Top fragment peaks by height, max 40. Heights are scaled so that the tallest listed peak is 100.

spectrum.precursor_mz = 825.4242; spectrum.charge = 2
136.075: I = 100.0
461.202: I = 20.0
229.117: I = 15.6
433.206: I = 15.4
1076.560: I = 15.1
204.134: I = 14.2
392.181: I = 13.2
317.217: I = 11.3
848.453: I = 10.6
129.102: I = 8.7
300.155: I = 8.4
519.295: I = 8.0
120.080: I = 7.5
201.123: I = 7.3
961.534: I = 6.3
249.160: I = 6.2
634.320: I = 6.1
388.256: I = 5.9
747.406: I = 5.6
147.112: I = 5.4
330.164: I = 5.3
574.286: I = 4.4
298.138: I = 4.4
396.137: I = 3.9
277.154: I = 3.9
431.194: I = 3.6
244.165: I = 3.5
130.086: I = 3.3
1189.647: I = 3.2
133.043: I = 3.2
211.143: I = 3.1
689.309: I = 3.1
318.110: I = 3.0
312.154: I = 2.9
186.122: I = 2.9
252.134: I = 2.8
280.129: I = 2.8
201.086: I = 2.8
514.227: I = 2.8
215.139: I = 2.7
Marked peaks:
ion	m/z
y1-18	129.102
y1-17	130.086
imm. Y	136.075
y1	147.112
y2-18	186.122
internal LD-28	201.123
y2	204.134
internal LT	215.139
internal LD	229.117
internal YL-28	249.160
internal YL	277.154
b3-18	280.129
b3	298.138
internal DLT-18	312.154
y3	317.217
internal DMA	318.110
internal DLT	330.164
y4	388.256
internal YLD	392.181
internal LDMA	431.194
a4	433.206
b4	461.202
y5	519.295
b5	574.286
y6	634.320
b6	689.309
y7	747.406
y8	848.453
y9	961.534
y10	1076.560
y11	1189.647
Suggested sequence: (-17.03)-QSVYLDLTLDMALGK
Match confidence: 0.99
Modified residues: cyclisation to pyroglutamate on the N-terminus; Elemental formula: C74H120N16O24S; Theoretical neutral mass: 1648.8382 Da; Precursor mass error: -2.6 ppm; Share of listed intensity explained: 89%; Taxon: Homo sapiens; Measured neutral mass: 1648.834 Da; Residues whose order the peaks leave open: Q1-V3

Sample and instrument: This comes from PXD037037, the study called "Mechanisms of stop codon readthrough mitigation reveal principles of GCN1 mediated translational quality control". Species listed for the study: Caenorhabditis elegans and Homo sapiens. The peptides result from digestion with trypsin. Fragmentation was carried out by HCD, with Q Exactive HF as the instrument.